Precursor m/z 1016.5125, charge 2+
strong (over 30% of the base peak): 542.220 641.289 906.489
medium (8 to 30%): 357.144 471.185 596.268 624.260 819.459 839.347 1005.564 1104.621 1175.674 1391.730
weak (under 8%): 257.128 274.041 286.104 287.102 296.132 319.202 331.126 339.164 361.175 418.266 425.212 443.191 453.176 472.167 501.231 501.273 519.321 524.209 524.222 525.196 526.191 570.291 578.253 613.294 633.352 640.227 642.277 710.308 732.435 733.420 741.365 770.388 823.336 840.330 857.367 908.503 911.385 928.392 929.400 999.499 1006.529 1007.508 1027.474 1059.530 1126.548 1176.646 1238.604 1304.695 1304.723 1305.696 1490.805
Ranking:
1) (+27.99)-EQANAVSEAVVSSVNTVATK - highly likely, 90%
Modified residues: formylation on the N-terminus; Chemical formula: C84H142N24O34; Precursor mass error: -0.8 ppm; Bonds covered: 16 of 19; Protein match: Gamma-synuclein (SNCG, O76070); Residues: 61-80; Taxon: Homo sapiens; Residues whose order the peaks leave open: E1-Q2, A18-K20
Marked peaks:
- b5, 542.220
- b6, 641.289
- y9, 906.489
- b4, 471.185
- y8, 819.459
- y14, 1391.730
- y10, 1005.564
- y12, 1175.674
- b8-H2O, 839.347
- b6-NH3, 624.260
- y11, 1104.621
- b3, 357.144
- b2, 286.104
- b10, 1027.474
- b4-H2O, 453.176
- y15, 1490.805
- b7-H2O, 710.308
- y6, 633.352
- b8, 857.367
- b9-NH3, 911.385
- b5-H2O, 524.209
- b8-NH3, 840.330
- y3, 319.202
- y7, 732.435
- b9 M+1, 929.400
- b9, 928.392
- y4, 418.266
- a6, 613.294
- b5-NH3, 525.196
- a4, 443.191
- y13, 1304.695
- b11, 1126.548
- y5, 519.321
- prec-H2O²⁺, 1007.508

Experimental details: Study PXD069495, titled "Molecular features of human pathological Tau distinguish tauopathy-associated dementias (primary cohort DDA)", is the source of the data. The origin of the sample is Homo sapiens. The sample: material: cerebral cortex; clinical group: chronic traumatic encephalopathy; extract: sarkosyl-insoluble fraction. The protease here was trypsin. Mass spectrometer: timsTOF Pro.